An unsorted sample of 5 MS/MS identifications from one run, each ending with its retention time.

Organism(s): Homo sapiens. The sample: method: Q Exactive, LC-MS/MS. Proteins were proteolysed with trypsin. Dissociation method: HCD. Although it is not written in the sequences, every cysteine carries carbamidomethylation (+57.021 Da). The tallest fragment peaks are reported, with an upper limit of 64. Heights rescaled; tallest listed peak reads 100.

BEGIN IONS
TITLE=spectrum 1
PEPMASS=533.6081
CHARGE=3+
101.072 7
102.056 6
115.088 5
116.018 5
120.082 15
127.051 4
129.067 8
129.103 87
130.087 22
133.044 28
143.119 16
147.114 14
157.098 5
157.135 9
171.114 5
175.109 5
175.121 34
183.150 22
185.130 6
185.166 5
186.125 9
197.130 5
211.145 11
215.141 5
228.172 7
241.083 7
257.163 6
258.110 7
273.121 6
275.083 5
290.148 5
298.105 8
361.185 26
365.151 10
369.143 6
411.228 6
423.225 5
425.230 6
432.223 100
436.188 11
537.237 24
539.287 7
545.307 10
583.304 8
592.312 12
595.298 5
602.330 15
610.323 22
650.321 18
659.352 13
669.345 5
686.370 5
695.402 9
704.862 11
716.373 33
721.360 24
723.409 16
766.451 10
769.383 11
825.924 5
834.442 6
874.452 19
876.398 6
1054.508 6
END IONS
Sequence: (pyro)-QEGAKLLCGGGIAADR (prob. 99%)
Peak annotations: {"y1 +R": 175.121, "y2 +D": 290.148, "y3 +A": 361.185, "y4 +A": 432.223, "y5 +I": 545.307, "y6 +G": 602.330, "y7 +G": 659.352, "y8 +G": 716.373, "y9 +C": 876.398, "b2 +(pyro)-QE": 241.083, "b3 +G": 298.105, "b4 +A": 369.143, "b6 +KL": 610.323, "b7 +L": 723.409, "b11": 1054.508, "y2-NH3": 273.121, "b6-H2O": 592.312, "internal GAK": 257.163, "internal EGA": 258.110, "internal CGG": 275.083, "imm Q": 101.072, "imm E": 102.056, "imm C(cam)": 133.044}
Recorded at 99.1 min

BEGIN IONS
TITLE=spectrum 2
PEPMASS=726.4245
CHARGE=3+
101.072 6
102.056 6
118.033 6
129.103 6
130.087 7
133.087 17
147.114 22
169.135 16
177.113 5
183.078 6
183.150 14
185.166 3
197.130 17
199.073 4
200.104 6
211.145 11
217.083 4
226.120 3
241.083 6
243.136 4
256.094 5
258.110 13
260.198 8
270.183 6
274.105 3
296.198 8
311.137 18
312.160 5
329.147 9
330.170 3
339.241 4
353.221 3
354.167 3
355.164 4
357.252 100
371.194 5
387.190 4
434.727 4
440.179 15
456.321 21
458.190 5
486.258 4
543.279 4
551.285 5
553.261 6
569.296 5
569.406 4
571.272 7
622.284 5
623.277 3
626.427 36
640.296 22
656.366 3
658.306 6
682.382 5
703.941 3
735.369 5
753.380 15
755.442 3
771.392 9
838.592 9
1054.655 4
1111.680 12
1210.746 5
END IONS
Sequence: EAQELSLPVVGSQ(deam)LVGLVPLK (prob. 99%)
Peak annotations: {"y1 +K": 147.114, "y2 +L": 260.198, "y3 +P": 357.252, "y4 +V": 456.321, "y5 +L": 569.406, "y6 +G": 626.427, "y10": 1054.655, "y11 +G": 1111.680, "y12 +V": 1210.746, "y14++ +PV": 703.941, "b3 +EAQ": 329.147, "b4 +E": 458.190, "b5 +L": 571.272, "b6 +S": 658.306, "b7 +L": 771.392, "y1-H2O": 129.103, "y1-NH3": 130.087, "y3-H2O": 339.241, "b2-H2O": 183.078, "b3-H2O": 311.137, "b4-H2O": 440.179, "b5-H2O": 553.261, "b6-H2O": 640.296, "b7-H2O": 753.380, "a1": 102.056, "a5": 543.279, "internal PV-CO": 169.135, "internal LP-CO": 183.150, "internal PV": 197.130, "internal SQ(deam)-H2O": 199.073, "internal AQ": 200.104, "internal LP": 211.145, "internal SQ(deam)": 217.083, "internal EL": 243.136, "internal GSQ(deam)-H2O": 256.094, "internal QE": 258.110, "internal LVG": 270.183, "internal GSQ(deam)": 274.105, "internal PVV": 296.198, "internal ELS-H2O": 312.160, "internal ELS": 330.170, "internal PVVG": 353.221, "internal QEL": 371.194, "internal GSQ(deam)L": 387.190, "internal PVVGSQ(deam)": 569.296, "imm Q": 101.072}
Recorded at 210.0 min

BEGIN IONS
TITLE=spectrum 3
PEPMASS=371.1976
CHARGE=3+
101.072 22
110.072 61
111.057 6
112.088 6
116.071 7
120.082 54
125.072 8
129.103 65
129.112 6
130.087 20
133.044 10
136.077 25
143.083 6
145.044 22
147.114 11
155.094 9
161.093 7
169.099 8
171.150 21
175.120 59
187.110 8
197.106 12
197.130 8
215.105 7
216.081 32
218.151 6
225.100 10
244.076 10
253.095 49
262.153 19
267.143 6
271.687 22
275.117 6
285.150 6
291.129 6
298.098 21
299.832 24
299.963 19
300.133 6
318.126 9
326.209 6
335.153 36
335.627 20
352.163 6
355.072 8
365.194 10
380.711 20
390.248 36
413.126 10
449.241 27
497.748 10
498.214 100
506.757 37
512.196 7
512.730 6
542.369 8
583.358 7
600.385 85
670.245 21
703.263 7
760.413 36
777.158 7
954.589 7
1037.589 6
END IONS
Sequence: VDHCPIKSR (prob. 99%)
Peak annotations: {"y1 +R": 175.120, "y2 +S": 262.153, "y3 +K": 390.248, "y5 +PI": 600.385, "y6 +C": 760.413, "y6++": 380.711, "y7++ +H": 449.241, "y7+++": 299.832, "y8++ +D": 506.757, "b2 +VD": 215.105, "b3 +H": 352.163, "b4 +C": 512.196, "y5-NH3": 583.358, "y8-H2O++": 497.748, "a2": 187.110, "precursor-H2O+++": 365.194, "internal DHC": 413.126, "imm H": 110.072, "imm R-NH3": 112.088, "imm C(cam)": 133.044}
Recorded at 12.3 min

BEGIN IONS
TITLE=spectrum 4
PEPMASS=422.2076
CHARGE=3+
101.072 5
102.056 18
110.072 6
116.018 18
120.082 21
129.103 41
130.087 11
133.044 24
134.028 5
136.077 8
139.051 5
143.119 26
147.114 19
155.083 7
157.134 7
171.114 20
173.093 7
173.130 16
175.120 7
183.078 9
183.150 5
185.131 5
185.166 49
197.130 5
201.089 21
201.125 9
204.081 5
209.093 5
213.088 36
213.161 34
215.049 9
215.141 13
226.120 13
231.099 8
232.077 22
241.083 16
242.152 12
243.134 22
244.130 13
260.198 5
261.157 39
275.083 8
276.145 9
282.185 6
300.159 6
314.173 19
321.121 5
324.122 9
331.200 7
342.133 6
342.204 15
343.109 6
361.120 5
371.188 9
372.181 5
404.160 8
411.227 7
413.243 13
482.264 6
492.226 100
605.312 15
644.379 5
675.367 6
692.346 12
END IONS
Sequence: VLEACSIACNK (prob. 99%)
Peak annotations: {"y1 +K": 147.114, "y2 +N": 261.157, "y4 +AC": 492.226, "y5 +I": 605.312, "y6 +S": 692.346, "b2 +VL": 213.161, "b3 +E": 342.204, "b4 +A": 413.243, "y1-H2O": 129.103, "y1-NH3": 130.087, "y2-NH3": 244.130, "y3-NH3": 404.160, "a2": 185.166, "internal LEA": 314.173, "internal EAC-H2O": 343.109, "internal EAC": 361.120, "imm E": 102.056, "imm C(cam)": 133.044}
Recorded at 53.2 min

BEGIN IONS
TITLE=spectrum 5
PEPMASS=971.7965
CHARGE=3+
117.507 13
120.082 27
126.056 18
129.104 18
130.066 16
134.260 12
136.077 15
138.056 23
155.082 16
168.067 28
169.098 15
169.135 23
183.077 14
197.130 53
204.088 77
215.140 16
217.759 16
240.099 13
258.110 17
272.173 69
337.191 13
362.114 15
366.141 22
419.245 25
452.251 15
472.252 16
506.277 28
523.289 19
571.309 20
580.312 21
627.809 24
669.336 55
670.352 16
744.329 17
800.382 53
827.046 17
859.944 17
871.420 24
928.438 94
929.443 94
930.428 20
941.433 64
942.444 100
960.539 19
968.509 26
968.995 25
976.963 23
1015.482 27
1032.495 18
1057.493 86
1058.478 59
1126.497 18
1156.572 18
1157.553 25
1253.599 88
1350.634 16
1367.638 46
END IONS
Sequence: LTEQVFNEAPGISCNPVQ(deam)GAMYSFPR (prob. 99%)
Peak annotations: {"y2 +PR": 272.173, "y3 +F": 419.245, "y4 +S": 506.277, "y5 +Y": 669.336, "y6 +M": 800.382, "y7 +A": 871.420, "y8 +G": 928.438, "y9 +Q(deam)": 1057.493, "y10 +V": 1156.572, "y11 +P": 1253.599, "y12 +N": 1367.638, "y17++": 941.433, "y18++ +A": 976.963, "b2 +LT": 215.140, "b4 +EQ": 472.252, "b5 +V": 571.309, "b9": 1032.495, "y12-NH3": 1350.634, "b2-H2O": 197.130, "b9-NH3": 1015.482, "internal PG": 155.082, "internal AP": 169.098, "internal EQ-H2O": 240.099, "internal EQ": 258.110, "internal SCN": 362.114, "imm F": 120.082, "imm Y": 136.077, "y8 iso1": 929.443}
Recorded at 197.7 min